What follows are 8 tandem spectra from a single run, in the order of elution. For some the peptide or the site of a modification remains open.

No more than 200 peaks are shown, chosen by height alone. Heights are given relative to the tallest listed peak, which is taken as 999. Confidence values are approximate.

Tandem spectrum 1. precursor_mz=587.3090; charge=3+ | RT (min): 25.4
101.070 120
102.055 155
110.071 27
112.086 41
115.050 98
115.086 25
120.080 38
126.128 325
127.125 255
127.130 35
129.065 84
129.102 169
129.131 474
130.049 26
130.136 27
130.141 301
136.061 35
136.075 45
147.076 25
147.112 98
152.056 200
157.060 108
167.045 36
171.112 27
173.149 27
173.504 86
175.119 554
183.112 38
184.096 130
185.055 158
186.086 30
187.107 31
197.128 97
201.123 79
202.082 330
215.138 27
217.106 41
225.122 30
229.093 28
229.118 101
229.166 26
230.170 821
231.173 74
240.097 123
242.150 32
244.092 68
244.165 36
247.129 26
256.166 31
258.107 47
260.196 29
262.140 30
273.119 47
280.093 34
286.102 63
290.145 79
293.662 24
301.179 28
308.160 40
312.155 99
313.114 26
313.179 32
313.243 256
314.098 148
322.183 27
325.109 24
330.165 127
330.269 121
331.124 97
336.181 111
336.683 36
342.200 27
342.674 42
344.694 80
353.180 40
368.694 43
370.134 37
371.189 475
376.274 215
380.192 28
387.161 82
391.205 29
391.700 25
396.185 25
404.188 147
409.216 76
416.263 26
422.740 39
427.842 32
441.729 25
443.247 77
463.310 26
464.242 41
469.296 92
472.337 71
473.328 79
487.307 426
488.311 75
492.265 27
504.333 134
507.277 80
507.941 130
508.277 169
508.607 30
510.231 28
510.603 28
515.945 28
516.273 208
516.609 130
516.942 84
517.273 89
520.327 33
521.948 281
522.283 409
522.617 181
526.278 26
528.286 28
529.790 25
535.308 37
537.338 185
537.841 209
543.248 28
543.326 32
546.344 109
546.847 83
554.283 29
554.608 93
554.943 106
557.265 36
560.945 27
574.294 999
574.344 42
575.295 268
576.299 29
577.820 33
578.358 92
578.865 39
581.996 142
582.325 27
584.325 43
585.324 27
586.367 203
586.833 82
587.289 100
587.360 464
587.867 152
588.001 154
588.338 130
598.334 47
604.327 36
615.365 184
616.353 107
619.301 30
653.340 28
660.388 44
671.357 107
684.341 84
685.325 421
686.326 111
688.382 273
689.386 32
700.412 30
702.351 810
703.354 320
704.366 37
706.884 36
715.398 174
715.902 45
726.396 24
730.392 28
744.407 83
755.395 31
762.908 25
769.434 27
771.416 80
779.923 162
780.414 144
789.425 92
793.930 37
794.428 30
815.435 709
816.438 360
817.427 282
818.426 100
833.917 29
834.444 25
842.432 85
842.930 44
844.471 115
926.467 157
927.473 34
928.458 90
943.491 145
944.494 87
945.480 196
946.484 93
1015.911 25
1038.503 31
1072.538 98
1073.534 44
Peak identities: y1 +R 175.119, y2 +D 290.145, y3 +N 404.188, y5 +GL 574.294, y6 +Q 702.351, y7 +L 815.435, y8 +Q 943.491, y9 +E 1072.538, y10(2+) +K[TMT6plex] 715.398, y11(2+) +E 779.923, b2 +SN 202.082, b3 +E 331.124, b4 +K[TMT6plex] 688.382, b4(2+) 344.694, b5 +E 817.427, b5(2+) 409.216, b6 +Q 945.480, b7(2+) +L 529.790, y2-NH3 273.119, y3-NH3 387.161, y5-NH3 557.265, y6-H2O 684.341, y6-NH3 685.325, y6-H2O(2+) 342.674, y8-NH3 926.467, y10-NH3(2+) 706.884, y11-NH3(2+) 771.416, b2-NH3 185.055, b3-H2O 313.114, b3-NH3 314.098, b4-NH3 671.357, b4-NH3(2+) 336.181, b6-NH3 928.458, b6-H2O(2+) 464.242, a4 660.388, a5 789.425, internal GL 171.112, internal QG 186.086, internal EQ-H2O 240.097, internal QL 242.150, internal NE 244.092, internal EQ 258.107, internal EK[TMT6plex]-H2O 469.296, internal EK[TMT6plex] 487.307, internal EK[TMT6plex]E-H2O 598.334, internal K[TMT6plex]EQ 615.365, internal EK[TMT6plex]E 616.353, internal NEK[TMT6plex]E 730.392, internal EK[TMT6plex]EQ 744.407, imm. Q 101.070, imm. E 102.055, imm. R-NH3 112.086, intact tag 230.170, tag reporter 126.128, tag reporter 127.125, tag reporter 127.130, tag reporter 129.131, tag reporter 130.136, tag reporter 130.141, intact tag M+1 231.173, b4-NH3(2+) M+1 336.683, internal EK[TMT6plex] M+1 488.311, y5 M+1 575.295, y5 M+2 576.299, y6-NH3 M+1 686.326, b4 M+1 689.386, y6 M+1 703.354, y10(2+) M+1 715.902, y7 M+1 816.438, b5 M+1 818.426, y8-NH3 M+1 927.473, y8 M+1 944.494, b6 M+1 946.484, y9 M+1 1073.534
Likeliest peptide: SNEK[TMT6plex]EQLQGLNDR (prob. 0.99)
Monoisotopic mass: 1758.9063 Da; Precursor error: -0.7 ppm; Backbone bonds with an ion: 10 of 12; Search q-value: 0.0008; From protein: Neurofilament medium polypeptide (NEFM, P07197); Species: Homo sapiens; Stretches of unproven order: S1-N2, G9-L10

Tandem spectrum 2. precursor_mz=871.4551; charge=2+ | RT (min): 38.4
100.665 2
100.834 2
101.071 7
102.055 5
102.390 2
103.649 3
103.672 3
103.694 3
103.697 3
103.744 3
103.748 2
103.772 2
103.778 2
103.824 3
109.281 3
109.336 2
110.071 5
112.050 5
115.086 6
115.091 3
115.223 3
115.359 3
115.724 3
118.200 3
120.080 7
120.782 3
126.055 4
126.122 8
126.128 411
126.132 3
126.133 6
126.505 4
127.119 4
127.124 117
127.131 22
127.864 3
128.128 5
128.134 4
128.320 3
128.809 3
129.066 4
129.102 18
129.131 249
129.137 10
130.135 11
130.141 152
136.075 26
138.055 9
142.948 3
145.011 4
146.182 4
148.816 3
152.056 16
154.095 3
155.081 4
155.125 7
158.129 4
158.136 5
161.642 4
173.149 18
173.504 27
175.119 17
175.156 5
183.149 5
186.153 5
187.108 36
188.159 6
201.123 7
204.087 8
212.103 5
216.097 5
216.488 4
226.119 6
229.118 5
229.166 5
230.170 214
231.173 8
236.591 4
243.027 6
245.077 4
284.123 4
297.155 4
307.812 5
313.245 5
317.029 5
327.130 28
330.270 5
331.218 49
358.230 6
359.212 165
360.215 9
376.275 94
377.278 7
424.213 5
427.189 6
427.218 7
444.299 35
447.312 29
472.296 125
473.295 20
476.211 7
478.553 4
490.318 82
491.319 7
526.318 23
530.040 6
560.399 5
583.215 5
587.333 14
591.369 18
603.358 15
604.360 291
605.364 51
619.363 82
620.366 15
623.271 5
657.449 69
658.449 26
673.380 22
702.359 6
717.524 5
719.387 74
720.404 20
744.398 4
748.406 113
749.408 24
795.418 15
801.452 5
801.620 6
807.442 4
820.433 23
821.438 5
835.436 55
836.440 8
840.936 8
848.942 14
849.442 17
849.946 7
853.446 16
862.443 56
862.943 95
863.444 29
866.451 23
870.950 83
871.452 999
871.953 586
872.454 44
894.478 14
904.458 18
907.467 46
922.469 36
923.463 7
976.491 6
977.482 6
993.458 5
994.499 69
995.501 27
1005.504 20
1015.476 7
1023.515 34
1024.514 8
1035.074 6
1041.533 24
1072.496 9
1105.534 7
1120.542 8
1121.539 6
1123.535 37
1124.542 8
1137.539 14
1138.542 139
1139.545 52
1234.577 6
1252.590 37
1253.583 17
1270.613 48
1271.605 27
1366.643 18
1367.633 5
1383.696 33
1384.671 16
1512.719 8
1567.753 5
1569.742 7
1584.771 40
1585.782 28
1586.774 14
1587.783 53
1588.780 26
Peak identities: y1 +K[TMT6plex] 376.275, y2 +N 490.318, y3 +N 604.360, y4 +N[Deamidated] 719.387, y5 +T 820.433, y6 +S 907.467, y7 +S 994.499, y8 +E 1123.535, y9 +F 1270.613, y10 +L 1383.696, b1 +[TMT6plex]-E 359.212, b2 +L 472.296, b3 +F 619.363, b4 +E 748.406, b5 +S 835.436, b6 +S 922.469, b7 +T 1023.515, b8 +N[Deamidated] 1138.542, b9 +N 1252.590, y3-NH3 587.333, y4-NH3 702.359, y7-H2O 976.491, y8-H2O 1105.534, b6-H2O 904.458, b7-H2O 1005.504, b8-H2O 1120.542, b9-H2O 1234.577, a1 331.218, a2 444.299, a3 591.369, a5 807.442, a6 894.478, precursor-H2O(2+) 862.443, precursor-NH3(2+) 862.943, precursor(2+) 871.452, imm. E 102.055, imm. F 120.080, intact tag 230.170, tag reporter 126.122, tag reporter 126.128, tag reporter 126.132, tag reporter 126.133, tag reporter 127.119, tag reporter 127.124, tag reporter 127.131, tag reporter 128.128, tag reporter 128.134, tag reporter 129.131, tag reporter 129.137, tag reporter 130.135, tag reporter 130.141, intact tag M+1 231.173, b1 M+1 360.215, y1 M+1 377.278, b2 M+1 473.295, y2 M+1 491.319, y3 M+1 605.364, b3 M+1 620.366, b4 M+1 749.408, y5 M+1 821.438, b5 M+1 836.440, precursor-NH3(2+) M+1 863.444, precursor(2+) M+1 871.953, precursor(2+) M+2 872.454, y7 M+1 995.501, b7 M+1 1024.514, b8-H2O M+1 1121.539, y8 M+1 1124.542, b8 M+1 1139.545, b9 M+1 1253.583, y9 M+1 1271.605
Likeliest peptide: [TMT6plex]-ELFESSTN[Deamidated]NNK[TMT6plex] (prob. 0.99)
Monoisotopic mass: 1740.8936 Da; Precursor error: +1.2 ppm; Backbone bonds with an ion: 10 of 10; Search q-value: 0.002; From protein: Unconventional myosin-VI (MYO6, Q9UM54); Species: Homo sapiens; Stretches of unproven order: none

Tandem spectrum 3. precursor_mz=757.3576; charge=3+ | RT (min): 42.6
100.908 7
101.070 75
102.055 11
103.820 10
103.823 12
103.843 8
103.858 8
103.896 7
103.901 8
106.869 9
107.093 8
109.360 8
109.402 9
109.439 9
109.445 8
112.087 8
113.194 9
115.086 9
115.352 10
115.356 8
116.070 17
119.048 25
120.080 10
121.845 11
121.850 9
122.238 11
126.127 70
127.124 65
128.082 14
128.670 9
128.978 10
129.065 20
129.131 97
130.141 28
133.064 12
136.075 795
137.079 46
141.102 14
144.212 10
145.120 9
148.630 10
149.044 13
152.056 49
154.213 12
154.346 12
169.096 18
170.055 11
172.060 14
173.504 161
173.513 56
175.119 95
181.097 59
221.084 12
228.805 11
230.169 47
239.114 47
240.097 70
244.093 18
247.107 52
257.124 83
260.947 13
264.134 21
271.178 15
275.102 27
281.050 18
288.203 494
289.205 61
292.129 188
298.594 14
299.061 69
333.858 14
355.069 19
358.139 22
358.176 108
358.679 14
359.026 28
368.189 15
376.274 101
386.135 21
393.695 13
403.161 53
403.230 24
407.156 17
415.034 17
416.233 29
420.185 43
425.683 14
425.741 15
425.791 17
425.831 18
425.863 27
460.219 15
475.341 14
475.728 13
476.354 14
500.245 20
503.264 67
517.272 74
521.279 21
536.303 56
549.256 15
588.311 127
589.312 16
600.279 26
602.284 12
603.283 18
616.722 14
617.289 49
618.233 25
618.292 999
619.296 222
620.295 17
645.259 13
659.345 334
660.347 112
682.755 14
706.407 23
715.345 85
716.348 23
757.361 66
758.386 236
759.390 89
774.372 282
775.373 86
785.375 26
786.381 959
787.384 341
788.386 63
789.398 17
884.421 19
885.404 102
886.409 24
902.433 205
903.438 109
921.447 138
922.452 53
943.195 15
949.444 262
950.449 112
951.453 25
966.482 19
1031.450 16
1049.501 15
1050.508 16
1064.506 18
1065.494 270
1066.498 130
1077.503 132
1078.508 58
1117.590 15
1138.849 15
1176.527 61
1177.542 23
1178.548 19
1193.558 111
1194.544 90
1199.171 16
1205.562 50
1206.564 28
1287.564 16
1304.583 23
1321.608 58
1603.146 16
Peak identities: y1 +R 175.119, y2 +L 288.203, y3 +N[Deamidated] 403.230, y4 +N 517.272, y5 +A 588.311, y6 +A 659.345, y7 +D 774.372, y8 +Q 902.433, y9 +Y 1065.494, y10 +Q 1193.558, y11 +Q 1321.608, b2 +[TMT6plex]-GE 416.233, b3 +S 503.264, b4 +D 618.292, b5 +P 715.345, b6 +A 786.381, b7 +Y 949.444, b8 +Q 1077.503, b9 +Q 1205.562, y2-NH3 271.178, y4-NH3 500.245, y8-H2O 884.421, y8-NH3 885.404, y10-NH3 1176.527, y11-NH3 1304.583, b4-H2O 600.279, a6 758.386, a7 921.447, a8 1049.501, internal PA-CO 141.102, internal PA 169.096, internal QD 244.093, internal QQ 257.124, internal YQ-CO 264.134, internal YQ 292.129, internal YQD 407.156, internal YQQ 420.185, internal PAYQ 460.219, imm. Q 101.070, imm. E 102.055, imm. R-NH3 112.087, imm. Y 136.075, intact tag 230.169, tag reporter 126.127, tag reporter 127.124, tag reporter 129.131, tag reporter 130.141, imm. Y M+1 137.079, y2 M+1 289.205, y5 M+1 589.312, b4 M+1 619.296, b4 M+2 620.295, y6 M+1 660.347, b5 M+1 716.348, a6 M+1 759.390, y7 M+1 775.373, b6 M+1 787.384, b6 M+2 788.386, y8-NH3 M+1 886.409, y8 M+1 903.438, a7 M+1 922.452, b7 M+1 950.449, b7 M+2 951.453, a8 M+1 1050.508, y9 M+1 1066.498, b8 M+1 1078.508, b9 M+1 1206.564
Likeliest peptide: [TMT6plex]-GESDPAYQQYQDAANN[Deamidated]LR (prob. 0.99)
Monoisotopic mass: 2269.0450 Da; Precursor error: +2.6 ppm; Backbone bonds with an ion: 16 of 17; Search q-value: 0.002; From protein: Protein disulfide-isomerase A4 (PDIA4, P13667); Species: Homo sapiens; Stretches of unproven order: G1-E2

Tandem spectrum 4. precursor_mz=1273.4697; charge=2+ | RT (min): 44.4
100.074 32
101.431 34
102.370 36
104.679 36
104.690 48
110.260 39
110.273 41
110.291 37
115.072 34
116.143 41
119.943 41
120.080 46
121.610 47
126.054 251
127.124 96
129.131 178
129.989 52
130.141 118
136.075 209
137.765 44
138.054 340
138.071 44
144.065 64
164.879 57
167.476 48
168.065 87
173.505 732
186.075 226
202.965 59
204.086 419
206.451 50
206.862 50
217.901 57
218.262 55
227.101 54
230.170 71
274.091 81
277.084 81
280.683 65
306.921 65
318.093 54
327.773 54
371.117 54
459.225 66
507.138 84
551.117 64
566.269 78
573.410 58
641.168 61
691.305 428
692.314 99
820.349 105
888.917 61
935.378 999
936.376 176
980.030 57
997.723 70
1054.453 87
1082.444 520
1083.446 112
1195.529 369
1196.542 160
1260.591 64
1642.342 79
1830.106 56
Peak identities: b5 691.305, b6 +E 820.349, b7 +D 935.378, b8 +F 1082.444, b9 +L 1195.529, a8 1054.453, internal DDS 318.093, internal M[Oxidation]EDD 507.138, imm. F 120.080, imm. Y 136.075, intact tag 230.170, tag reporter 127.124, tag reporter 129.131, tag reporter 130.141, b5 M+1 692.314, b7 M+1 936.376, b8 M+1 1083.446, b9 M+1 1196.542
Likeliest peptide: [TMT6plex]-DSGSDEDFLM[Oxidation]EDDDDSDYGSS (prob. 0.75); else something else (prob. 0.25)

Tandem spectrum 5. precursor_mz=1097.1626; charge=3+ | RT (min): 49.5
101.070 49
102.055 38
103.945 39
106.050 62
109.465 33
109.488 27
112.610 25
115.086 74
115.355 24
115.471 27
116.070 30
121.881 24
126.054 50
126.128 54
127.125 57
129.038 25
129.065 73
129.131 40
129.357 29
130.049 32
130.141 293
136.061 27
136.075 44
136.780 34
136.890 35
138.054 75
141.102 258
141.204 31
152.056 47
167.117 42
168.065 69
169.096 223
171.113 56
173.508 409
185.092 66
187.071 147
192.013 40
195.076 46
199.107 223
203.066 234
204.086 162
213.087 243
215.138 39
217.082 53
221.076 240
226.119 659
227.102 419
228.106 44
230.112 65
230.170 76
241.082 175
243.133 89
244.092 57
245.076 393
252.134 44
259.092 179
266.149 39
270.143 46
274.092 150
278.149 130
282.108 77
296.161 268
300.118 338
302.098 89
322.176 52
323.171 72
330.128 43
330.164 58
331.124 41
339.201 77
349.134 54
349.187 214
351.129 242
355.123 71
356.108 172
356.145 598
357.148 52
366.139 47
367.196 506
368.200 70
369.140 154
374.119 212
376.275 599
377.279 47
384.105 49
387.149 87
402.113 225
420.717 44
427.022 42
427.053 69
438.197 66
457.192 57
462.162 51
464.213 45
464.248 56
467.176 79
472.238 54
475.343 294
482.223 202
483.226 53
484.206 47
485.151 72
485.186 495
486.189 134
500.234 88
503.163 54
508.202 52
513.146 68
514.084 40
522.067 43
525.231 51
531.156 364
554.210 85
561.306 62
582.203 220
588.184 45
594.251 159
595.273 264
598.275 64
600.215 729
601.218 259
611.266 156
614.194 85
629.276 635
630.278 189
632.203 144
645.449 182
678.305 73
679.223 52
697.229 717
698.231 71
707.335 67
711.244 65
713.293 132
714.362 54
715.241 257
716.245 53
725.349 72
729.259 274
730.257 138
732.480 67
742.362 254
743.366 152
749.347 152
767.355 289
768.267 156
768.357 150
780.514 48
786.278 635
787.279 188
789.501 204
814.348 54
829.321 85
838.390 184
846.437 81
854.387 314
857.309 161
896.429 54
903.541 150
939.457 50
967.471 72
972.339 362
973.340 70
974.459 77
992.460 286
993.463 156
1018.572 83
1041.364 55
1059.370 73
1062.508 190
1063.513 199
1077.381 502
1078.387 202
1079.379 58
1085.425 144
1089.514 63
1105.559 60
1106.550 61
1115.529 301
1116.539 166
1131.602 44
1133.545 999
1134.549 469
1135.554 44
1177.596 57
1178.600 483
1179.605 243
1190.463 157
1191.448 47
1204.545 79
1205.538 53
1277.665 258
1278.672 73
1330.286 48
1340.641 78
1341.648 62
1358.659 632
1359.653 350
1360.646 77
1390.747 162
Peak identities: y1 +S 106.050, y2 +D 221.076, y4 +GA 349.134, y10 1077.381, y11 +L 1190.463, b2 +AP 169.096, b3 +P 266.149, b4 +T 367.196, b5 +P 464.248, b6 +P 561.306, b9 +PST 846.437, b11 +DT 1062.508, b12 +A 1133.545, b14 +PQ 1358.659, y2-H2O 203.066, y4-H2O 331.124, y10-H2O 1059.370, b4-H2O 349.187, b12-H2O 1115.529, b14-H2O 1340.641, a2 141.102, a4 339.201, internal GAD 244.092, internal TAP-H2O 252.134, internal TAP 270.143, internal PPT-H2O 278.149, internal PDS-H2O 282.108, internal PPT 296.161, internal PDS 300.118, internal DEG 302.098, internal PQP 323.171, internal SLE 330.164, internal EED-H2O 356.108, internal PEE 356.145, internal EED 374.119, internal PDSS 387.149, internal PQPD 438.197, internal PEEE 485.186, internal PDSSL 500.234, internal EEED 503.163, internal PQPDS 525.231, internal PPPSTD 595.273, internal PEEED 600.215, internal PDSSLE 629.276, internal PEEEDE 729.259, imm. Q 101.070, imm. E 102.055, tag reporter 126.128, tag reporter 127.125, tag reporter 129.131, tag reporter 130.141, internal PEE M+1 357.148, b4 M+1 368.200, internal PEEE M+1 486.189, internal PEEED M+1 601.218, internal PDSSLE M+1 630.278, internal PEEEDE M+1 730.257, b11 M+1 1063.513, y10 M+1 1078.387, b12-H2O M+1 1116.539, b12 M+1 1134.549, b12 M+2 1135.554, b14-H2O M+1 1341.648, b14 M+1 1359.653, b14 M+2 1360.646
Likeliest peptide: APPTPPPSTDTAPQPDSSLEILPEEEDEGADS (prob. 0.90)
Monoisotopic mass: 3288.4681 Da; Precursor error: -0.7 ppm; Backbone bonds with an ion: 14 of 31; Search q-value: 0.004; From protein: TBC1 domain family member 17 (TBC1D17, Q9HA65); Species: Homo sapiens; Stretches of unproven order: A1-P2, P7-T9, D10-T11, P13-Q14, P15-I21, P23-E28, G29-A30

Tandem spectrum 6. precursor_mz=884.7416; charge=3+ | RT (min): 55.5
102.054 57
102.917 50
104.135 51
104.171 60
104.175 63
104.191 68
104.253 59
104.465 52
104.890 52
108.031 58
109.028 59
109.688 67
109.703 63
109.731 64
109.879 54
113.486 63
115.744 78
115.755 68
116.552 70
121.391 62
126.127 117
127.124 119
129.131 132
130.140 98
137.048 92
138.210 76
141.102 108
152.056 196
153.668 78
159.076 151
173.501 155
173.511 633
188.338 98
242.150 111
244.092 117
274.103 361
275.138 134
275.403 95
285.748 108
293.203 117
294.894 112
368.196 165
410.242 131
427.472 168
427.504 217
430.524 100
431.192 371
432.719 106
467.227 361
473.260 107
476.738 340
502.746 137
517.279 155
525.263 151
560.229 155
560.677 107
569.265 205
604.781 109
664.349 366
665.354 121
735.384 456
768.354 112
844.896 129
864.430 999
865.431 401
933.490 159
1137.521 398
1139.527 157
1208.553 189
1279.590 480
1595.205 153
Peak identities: b3 +[TMT6plex]-GTE 517.279, b4 +F 664.349, b5 +A 735.384, b6 +E 864.430, b9 +SAD 1137.521, b10 +A 1208.553, b11 +A 1279.590, internal DAG 244.092, internal SAD 274.103, internal PALQD 525.263, imm. E 102.054, tag reporter 126.127, tag reporter 127.124, tag reporter 129.131, tag reporter 130.140, b4 M+1 665.354, b6 M+1 865.431
Likeliest peptide: [TMT6plex]-GTEFAESADAALQGDPALQDAGDSS (prob. 0.90)
Monoisotopic mass: 2651.2038 Da; Precursor error: -0.3 ppm; Backbone bonds with an ion: 7 of 24; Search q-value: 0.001; From protein: Glycophorin-C (GYPC, P04921); Species: Homo sapiens; Stretches of unproven order: G1-E3, S7-D9, L12-S25

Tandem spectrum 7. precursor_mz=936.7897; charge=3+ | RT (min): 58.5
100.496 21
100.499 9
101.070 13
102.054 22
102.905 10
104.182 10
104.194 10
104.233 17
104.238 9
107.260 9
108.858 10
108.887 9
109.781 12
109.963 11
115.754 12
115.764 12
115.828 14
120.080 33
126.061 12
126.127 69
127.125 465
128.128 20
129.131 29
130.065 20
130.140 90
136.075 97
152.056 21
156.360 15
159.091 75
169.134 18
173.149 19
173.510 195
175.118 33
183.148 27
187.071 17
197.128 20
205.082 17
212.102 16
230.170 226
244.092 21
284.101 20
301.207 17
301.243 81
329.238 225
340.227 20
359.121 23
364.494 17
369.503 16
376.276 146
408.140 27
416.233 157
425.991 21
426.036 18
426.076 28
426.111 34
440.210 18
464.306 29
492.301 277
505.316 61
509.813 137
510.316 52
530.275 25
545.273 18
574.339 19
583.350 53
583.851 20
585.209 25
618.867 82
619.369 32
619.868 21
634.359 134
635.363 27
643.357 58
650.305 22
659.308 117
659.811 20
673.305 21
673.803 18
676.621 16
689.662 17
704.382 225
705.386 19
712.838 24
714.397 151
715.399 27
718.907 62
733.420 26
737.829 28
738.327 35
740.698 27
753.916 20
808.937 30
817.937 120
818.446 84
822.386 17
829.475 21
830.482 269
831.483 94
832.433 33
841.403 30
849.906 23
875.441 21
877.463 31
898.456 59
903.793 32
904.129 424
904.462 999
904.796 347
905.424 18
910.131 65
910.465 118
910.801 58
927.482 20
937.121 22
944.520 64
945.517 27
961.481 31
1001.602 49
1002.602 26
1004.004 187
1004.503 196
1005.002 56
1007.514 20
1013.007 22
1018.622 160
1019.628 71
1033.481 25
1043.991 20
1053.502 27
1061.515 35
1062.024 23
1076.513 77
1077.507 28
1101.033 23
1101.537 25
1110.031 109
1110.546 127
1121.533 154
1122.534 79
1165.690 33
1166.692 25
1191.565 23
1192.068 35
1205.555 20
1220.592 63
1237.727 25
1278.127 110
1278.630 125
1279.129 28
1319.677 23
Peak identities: y1 +R 175.118, y3(2+) +FK[TMT6plex] 340.227, y6 +PLE 1018.622, y6(2+) 509.813, y7 +F 1165.690, y7(2+) 583.350, y8(2+) +A 618.867, y10(2+) +AE 718.907, b1 +[TMT6plex]-V 329.238, b2 +Y 492.301, b4 +PN[Deamidated] 704.382, b6 +GA 832.433, b7 +E 961.481, b8 +D 1076.513, b9 +E 1205.555, y6-NH3 1001.602, y7-H2O(2+) 574.339, y12-H3PO4(2+) 817.937, y16-H3PO4(2+) 1004.004, y16-H2O(2+) 1043.991, y17-H3PO4(2+) 1061.515, y19-H3PO4(2+) 1191.565, a1 301.243, a2 464.306, precursor-H3PO4(3+) 904.129, internal N[Deamidated]GA 244.092, imm. E 102.054, imm. F 120.080, imm. Y 136.075, intact tag 230.170, tag reporter 126.127, tag reporter 127.125, tag reporter 128.128, tag reporter 129.131, tag reporter 130.140, y6(2+) M+1 510.316, y7(2+) M+1 583.851, y8(2+) M+1 619.369, y8(2+) M+2 619.868, b4 M+1 705.386, y12-H3PO4(2+) M+1 818.446, precursor-H3PO4(3+) M+1 904.462, precursor-H3PO4(3+) M+2 904.796, y6-NH3 M+1 1002.602, y16-H3PO4(2+) M+1 1004.503, y16-H3PO4(2+) M+2 1005.002, y6 M+1 1019.628, y17-H3PO4(2+) M+1 1062.024, b8 M+1 1077.507, y7 M+1 1166.692, y19-H3PO4(2+) M+1 1192.068
Likeliest peptide: [TMT6plex]-VYPN[Deamidated]GAEDES[Phospho]AEAFPLEFK[TMT6plex]R (prob. 0.90)
Monoisotopic mass: 2807.3461 Da; Precursor error: +0.4 ppm; Backbone bonds with an ion: 13 of 19; From protein: Pro-opiomelanocortin (POMC, P01189); Species: Homo sapiens; Stretches of unproven order: P3-N4, G5-A6, A11-E12, P15-E17, F18-K19

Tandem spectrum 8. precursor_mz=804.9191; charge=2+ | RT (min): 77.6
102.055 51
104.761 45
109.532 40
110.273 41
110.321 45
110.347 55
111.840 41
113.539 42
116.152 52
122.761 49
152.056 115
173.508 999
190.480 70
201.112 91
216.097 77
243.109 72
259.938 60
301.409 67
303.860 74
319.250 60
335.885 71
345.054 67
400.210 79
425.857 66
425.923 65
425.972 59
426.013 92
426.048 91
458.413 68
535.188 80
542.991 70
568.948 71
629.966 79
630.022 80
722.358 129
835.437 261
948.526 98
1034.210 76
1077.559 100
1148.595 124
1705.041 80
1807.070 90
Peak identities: b4 722.358, b5 +I 835.437, b6 +L 948.526, b7 +E 1077.559, b8 +A 1148.595, y2-H2O 243.109, imm. E 102.055
Likeliest peptide: [TMT6plex]-FESEILEAISQN (prob. 0.85); else something else (prob. 0.15)
Monoisotopic mass: 1607.8246 Da; Precursor error: -0.6 ppm; Backbone bonds with an ion: 5 of 11; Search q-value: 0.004; From protein: ATP-dependent RNA helicase A (DHX9, Q08211); Species: Homo sapiens; Stretches of unproven order: F1-E4, I9-N12

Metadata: The analysed material came from Homo sapiens. SDS lysis of frozen tumour tissue, pooling per subgroup, trypsin digestion, TMT 4-plex labelling, basic pH RP fractionation into 12 fractions, TiO2 phosphopeptide enrichment; nanoLC-MS/MS on Orbitrap Fusion/Velos, HCD, data-dependent. Sample details: material: pituitary tumour tissue; clinical group: non-functioning pituitary tumour; extract: TiO2 phosphopeptide enrichment; tmt channels: non-invasive/non-recurrent (126), invasive (127, 129), recurrent (130); fraction: bRPLC fraction 5. Proteins were digested with trypsin. Fragmented using HCD.